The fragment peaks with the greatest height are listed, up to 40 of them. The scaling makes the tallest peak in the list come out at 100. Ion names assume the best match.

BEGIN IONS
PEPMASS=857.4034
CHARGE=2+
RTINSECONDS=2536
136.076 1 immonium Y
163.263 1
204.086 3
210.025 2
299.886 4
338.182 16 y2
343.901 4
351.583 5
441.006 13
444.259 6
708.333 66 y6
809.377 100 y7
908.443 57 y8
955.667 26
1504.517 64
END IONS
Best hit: ESLESM[+15.9949]LVTPTGDYR
Match confidence: 90%
Next best: -
Modifications: oxidation on M6
Formula: C72H116N18O28S
Theoretical neutral mass: 1712.7927 Da
Precursor error: -0.3 ppm
Matched intensity: 65%
From protein: Extracellular nuclease (CMN_00751, A0AAI9EJP9)
Position in protein: 173-187
Species: Clavibacter nebraskensis
Precursor neutral mass: 1712.792 Da

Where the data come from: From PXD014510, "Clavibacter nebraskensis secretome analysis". Sample source (organism): Clavibacter nebraskensis NCPPB 2581. Digestion protease: trypsin. Acquired on Q Exactive.